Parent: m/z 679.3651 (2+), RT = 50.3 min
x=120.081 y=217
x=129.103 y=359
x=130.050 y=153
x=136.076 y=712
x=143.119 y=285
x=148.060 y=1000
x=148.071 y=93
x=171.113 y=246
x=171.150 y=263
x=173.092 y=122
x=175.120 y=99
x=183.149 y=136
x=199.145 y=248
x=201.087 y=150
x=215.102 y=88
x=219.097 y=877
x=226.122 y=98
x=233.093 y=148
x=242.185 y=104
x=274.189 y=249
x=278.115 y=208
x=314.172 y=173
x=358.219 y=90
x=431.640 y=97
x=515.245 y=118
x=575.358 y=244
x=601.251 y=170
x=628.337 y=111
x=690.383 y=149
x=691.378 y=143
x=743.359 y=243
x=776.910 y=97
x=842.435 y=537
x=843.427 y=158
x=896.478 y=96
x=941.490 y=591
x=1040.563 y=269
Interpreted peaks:
y1+ 148.060
y2+ 219.097
b2+ 242.185
b6+ 628.337
b7+ 743.359
b8+ 842.435
b9+ 941.490
b10+ 1040.563
y1-H2O+ 130.050
y2-H2O+ 201.087
internal VA-CO 143.119
internal VA 171.113
internal VV-CO 171.150
internal VV 199.145
internal VD 215.102
internal VDV 314.172
Top hit: LKDDGVDVVVVAE
Posterior probability: 99%
Modifications: none
Molecular formula: C59H100N14O22
Precursor error: +1.5 ppm
Observed mass: 1356.716 Da
Cleavage: one end was not made by the enzyme

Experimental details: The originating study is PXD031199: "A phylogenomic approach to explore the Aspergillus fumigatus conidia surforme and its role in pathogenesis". Experimental condition: material: conidial surface peptides (trypsin shaving); medium: potato dextrose agar. Peptides were generated by digestion with trypsin. Spectra were acquired on Q Exactive HF.